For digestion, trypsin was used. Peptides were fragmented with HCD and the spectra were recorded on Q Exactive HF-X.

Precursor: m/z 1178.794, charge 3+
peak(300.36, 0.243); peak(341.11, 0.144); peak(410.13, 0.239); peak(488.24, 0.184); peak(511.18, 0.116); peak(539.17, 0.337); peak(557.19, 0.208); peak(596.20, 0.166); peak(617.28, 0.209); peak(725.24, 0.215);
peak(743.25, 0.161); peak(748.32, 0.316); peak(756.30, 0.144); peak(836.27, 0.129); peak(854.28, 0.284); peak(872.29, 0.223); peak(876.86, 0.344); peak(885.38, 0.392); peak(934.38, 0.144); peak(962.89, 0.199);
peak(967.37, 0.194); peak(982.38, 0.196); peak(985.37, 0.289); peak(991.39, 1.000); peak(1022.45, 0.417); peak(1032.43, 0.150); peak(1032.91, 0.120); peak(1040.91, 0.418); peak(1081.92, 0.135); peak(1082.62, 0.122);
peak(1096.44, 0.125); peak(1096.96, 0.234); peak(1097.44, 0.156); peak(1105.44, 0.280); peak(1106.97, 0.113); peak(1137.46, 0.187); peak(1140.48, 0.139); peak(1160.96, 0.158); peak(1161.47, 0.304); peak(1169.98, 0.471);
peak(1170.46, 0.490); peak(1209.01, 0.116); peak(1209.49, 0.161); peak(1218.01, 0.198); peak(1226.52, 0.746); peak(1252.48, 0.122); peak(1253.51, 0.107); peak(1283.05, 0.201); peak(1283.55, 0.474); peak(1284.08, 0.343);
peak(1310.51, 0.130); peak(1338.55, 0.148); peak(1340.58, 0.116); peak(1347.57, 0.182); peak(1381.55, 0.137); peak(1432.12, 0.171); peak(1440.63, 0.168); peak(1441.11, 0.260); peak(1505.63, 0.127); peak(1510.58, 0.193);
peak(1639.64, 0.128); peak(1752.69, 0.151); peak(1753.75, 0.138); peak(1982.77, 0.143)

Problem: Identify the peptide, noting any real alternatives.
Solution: EDNS(+79.97)EGEEILEEVGGDLEEEDDHHMEFC(+57.02)R(+6.02)
How sure: almost certain
Next best: none found

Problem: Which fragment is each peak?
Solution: y16++ = 991.39, y20++ = 1226.52, y21++ isotope = 1283.55, y19++ = 1169.98, y17++ = 1040.91, y7 = 1022.45, y6 = 885.38, y13++ = 876.86, y5 = 748.32, y19-NH3++ = 1161.47, b9-H3PO4 = 985.37, y18++ = 1105.44, b8-H3PO4 = 872.29, y4 = 617.28, b5-H3PO4 = 557.19, y21++ = 1283.05, y15++ = 962.89, y20-NH3++ = 1218.01, y16-H2O++ = 982.38, y11 = 1510.58, y8 = 1137.46, y3 = 488.24, y22++ = 1347.57, y24-NH3++ = 1432.12, y24++ = 1440.63, b7-H3PO4 = 743.25, y19-H2O++ = 1160.96, y27+++ = 1097.44, y13 = 1752.69, y22-H2O++ = 1338.55, y14++ = 934.38, b3-H2O = 341.11, y10 = 1381.55, y12 = 1639.64, y18-H2O++ = 1096.44, y9 = 1252.48